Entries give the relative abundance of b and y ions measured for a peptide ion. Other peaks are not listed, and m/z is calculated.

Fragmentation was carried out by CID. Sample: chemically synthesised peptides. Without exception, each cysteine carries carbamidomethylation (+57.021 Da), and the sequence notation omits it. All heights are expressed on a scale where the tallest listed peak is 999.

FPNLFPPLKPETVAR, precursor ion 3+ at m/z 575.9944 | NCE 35
```text
[245.128, 80] b2
[246.156, 10] y2
[336.687, 220] y6(2+)
[359.171, 60] b3
[400.735, 50] y7(2+)
[446.272, 100] y4
[472.255, 170] b4
[505.803, 100] y9(2+)
[527.808, 40] b9(2+)
[554.330, 999] y10(2+)
[619.324, 260] b5
[627.864, 749] y11(2+)
[672.367, 599] y6
[684.406, 200] y12(2+)
[716.377, 30] b6
[741.427, 470] y13(2+)
[789.954, 70] y14(2+)
[800.462, 20] y7
[913.547, 10] y8
[926.513, 220] b8
[1010.599, 30] y9
[1054.608, 50] b9
[1107.652, 30] y10
```

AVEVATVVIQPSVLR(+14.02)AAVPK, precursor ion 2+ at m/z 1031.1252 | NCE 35
```text
[300.155, 10] b3
[399.224, 60] b4
[414.271, 30] y4
[470.261, 50] b5
[485.308, 10] y5
[526.335, 20] y10(2+)
[571.309, 60] b6
[655.425, 60] y6
[670.377, 80] b7
[696.440, 10] y13(2+)
[745.974, 20] y14(2+)
[768.509, 30] y7
[769.445, 110] b8
[788.975, 10] b15(2+)
[796.498, 50] y15(2+)
[824.493, 20] b16(2+)
[832.017, 30] y16(2+)
[860.012, 40] b17(2+)
[867.577, 20] y8
[881.551, 90] y17(2+)
[882.529, 80] b9
[909.546, 80] b18(2+)
[946.072, 30] y18(2+)
[954.609, 60] y9
[958.072, 20] b19(2+)
[995.607, 30] y19(2+)
[1010.588, 50] b10
[1051.662, 999] y10
[1107.641, 20] b11
[1179.721, 440] y11
[1292.805, 539] y12
[1293.741, 140] b13
[1391.873, 649] y13
[1490.942, 100] y14
[1576.942, 30] b15
[1591.989, 90] y15
[1647.979, 30] b16
[1663.026, 50] y16
[1719.016, 80] b17
[1818.085, 589] b18
```

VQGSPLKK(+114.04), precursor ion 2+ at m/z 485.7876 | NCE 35
```text
[228.134, 340] b2
[261.156, 70] y1
[285.156, 40] b3
[372.188, 140] b4
[389.251, 40] y2
[436.253, 180] y7(2+)
[469.241, 20] b5
[502.335, 10] y3
[582.325, 20] b6
[599.388, 440] y4
[686.420, 80] y5
[710.420, 60] b7
[743.441, 999] y6
```

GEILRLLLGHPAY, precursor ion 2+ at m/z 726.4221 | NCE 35
```text
[253.118, 30] y2
[350.171, 330] y3
[487.230, 20] y4
[544.251, 140] y5
[551.840, 270] b10(2+)
[569.341, 40] b5
[576.848, 70] y10(2+)
[600.367, 170] b11(2+)
[633.390, 100] y11(2+)
[635.885, 749] b12(2+)
[657.336, 90] y6
[682.425, 60] b6
[697.911, 200] y12(2+)
[770.420, 30] y7
[795.509, 160] b7
[883.504, 30] y8
[908.593, 370] b8
[965.614, 200] b9
[1039.605, 20] y9
[1102.673, 999] b10
```

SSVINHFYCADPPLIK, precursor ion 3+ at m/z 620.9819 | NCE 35
```text
[274.140, 40] b3
[284.197, 60] y5(2+)
[341.710, 30] y6(2+)
[377.229, 10] y7(2+)
[387.224, 30] b4
[457.244, 190] y8(2+)
[470.334, 30] y4
[474.732, 60] b8(2+)
[501.267, 10] b5
[538.776, 70] y9(2+)
[554.748, 230] b9(2+)
[567.386, 999] y5
[590.266, 240] b10(2+)
[612.310, 60] y10(2+)
[647.780, 519] b11(2+)
[680.840, 40] y11(2+)
[682.413, 270] y6
[696.306, 10] b12(2+)
[737.861, 250] y12(2+)
[744.832, 10] b13(2+)
[753.451, 360] y7
[785.394, 80] b7
[794.403, 689] y13(2+)
[801.375, 50] b14(2+)
[843.937, 490] y14(2+)
[857.917, 130] b15(2+)
[887.453, 30] y15(2+)
[913.481, 190] y8
[948.457, 200] b8
[1076.544, 10] y9
[1108.488, 20] b9
[1179.525, 20] b10
[1294.552, 10] b11
```

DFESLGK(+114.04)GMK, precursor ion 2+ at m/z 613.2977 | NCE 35
```text
[263.103, 240] b2
[278.153, 40] y2
[335.175, 240] y3
[374.213, 30] y6(2+)
[392.145, 150] b3
[417.729, 30] y7(2+)
[474.725, 20] b8(2+)
[479.177, 110] b4
[482.250, 190] y8(2+)
[555.784, 569] y9(2+)
[577.313, 150] y4
[592.261, 90] b5
[634.334, 999] y5
[649.283, 40] b6
[747.418, 280] y6
[834.450, 759] y7
[891.421, 140] b7
[948.442, 50] b8
[963.493, 330] y8
[1079.483, 130] b9
```

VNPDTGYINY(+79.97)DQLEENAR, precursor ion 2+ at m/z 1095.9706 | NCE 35
```text
[360.199, 20] y3
[489.242, 40] y4
[584.267, 10] b6
[618.284, 70] y5
[731.368, 40] y6
[747.331, 30] b7
[832.851, 10] y13(2+)
[859.427, 50] y7
[860.415, 60] b8
[883.375, 10] y14(2+)
[940.889, 20] y15(2+)
[974.458, 70] b9
[989.415, 999] y16(2+)
[1046.436, 130] y17(2+)
[1217.487, 60] b10
[1331.526, 180] y10
[1332.514, 70] b11
[1444.610, 100] y11
[1460.573, 60] b12
[1573.657, 30] b13
[1607.674, 30] y12
[1664.695, 50] y13
[1702.700, 30] b14
[1765.743, 30] y14
[1831.742, 10] b15
```

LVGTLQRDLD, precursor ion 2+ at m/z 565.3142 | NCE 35
```text
[213.160, 212] b2
[247.129, 61] y2
[270.181, 61] b3
[371.229, 121] b4
[380.203, 61] y6(2+)
[384.740, 61] b7(2+)
[430.727, 121] y7(2+)
[442.253, 272] b8(2+)
[459.238, 303] y8(2+)
[484.313, 726] b5
[498.795, 999] b9(2+)
[508.772, 303] y9(2+)
[518.257, 182] y4
[612.372, 61] b6
[646.315, 272] y5
[759.400, 272] y6
[768.473, 30] b7
[860.447, 61] y7
[883.500, 212] b8
[917.469, 969] y8
[996.584, 30] b9
[1016.537, 30] y9
```

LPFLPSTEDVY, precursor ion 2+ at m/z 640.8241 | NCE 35
```text
[182.081, 70] y1
[281.150, 10] y2
[358.213, 50] b3
[396.177, 20] y3
[471.297, 170] b4
[525.219, 20] y4
[568.349, 60] b5
[626.267, 60] y5
[655.381, 20] b6
[756.429, 20] b7
[810.352, 140] y7
[885.472, 30] b8
[923.436, 30] y8
[1000.499, 260] b9
[1099.567, 999] b10
```

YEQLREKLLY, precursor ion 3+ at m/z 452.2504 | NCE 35
```text
[182.081, 160] y1
[293.113, 200] b2
[295.165, 40] y2
[345.682, 20] b5(2+)
[408.249, 20] y3
[411.248, 50] y6(2+)
[421.172, 40] b3
[467.790, 100] y7(2+)
[474.251, 20] b7(2+)
[530.793, 60] b8(2+)
[531.819, 999] y8(2+)
[534.256, 10] b4
[536.344, 20] y4
[587.335, 579] b9(2+)
[596.340, 769] y9(2+)
[665.387, 20] y5
[690.357, 10] b5
```

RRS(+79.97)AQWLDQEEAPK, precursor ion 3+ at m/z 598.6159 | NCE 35
```text
[240.608, 110] b3(2+)
[244.166, 430] y2
[276.126, 80] b4(2+)
[287.148, 10] y5(2+)
[313.210, 50] b2
[315.203, 250] y3
[340.155, 480] b5(2+)
[351.177, 20] y6(2+)
[408.690, 40] y7(2+)
[433.195, 490] b6(2+)
[444.245, 260] y4
[465.232, 50] y8(2+)
[480.208, 90] b3
[489.737, 500] b7(2+)
[547.251, 999] b8(2+)
[551.245, 100] b4
[558.272, 90] y9(2+)
[573.288, 210] y5
[611.280, 120] b9(2+)
[622.301, 20] y10(2+)
[657.820, 50] y11(2+)
[675.801, 430] b10(2+)
[679.304, 190] b5
[701.346, 420] y6
[740.322, 639] b11(2+)
[741.319, 30] y12(2+)
[775.841, 929] b12(2+)
[816.373, 639] y7
[819.370, 40] y13(2+)
[824.367, 90] b13(2+)
[865.383, 60] b6
[929.457, 400] y8
[978.467, 40] b7
[1093.494, 60] b8
[1115.537, 230] y9
[1221.552, 10] b9
[1243.595, 20] y10
[1314.632, 20] y11
[1481.631, 10] y12
```

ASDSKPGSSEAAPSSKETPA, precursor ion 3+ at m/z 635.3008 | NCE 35
```text
[187.108, 30] y2
[409.188, 200] b9(2+)
[444.227, 20] y9(2+)
[489.230, 40] b5
[509.228, 60] b11(2+)
[544.267, 100] y11(2+)
[545.293, 90] y5
[708.336, 10] y15(2+)
[719.357, 10] y7
[808.874, 40] b17(2+)
[816.410, 250] y8
[817.369, 90] b9
[859.397, 999] b18(2+)
[873.413, 30] y18(2+)
[887.447, 20] y9
[1017.448, 10] b11
[1088.485, 70] b12
```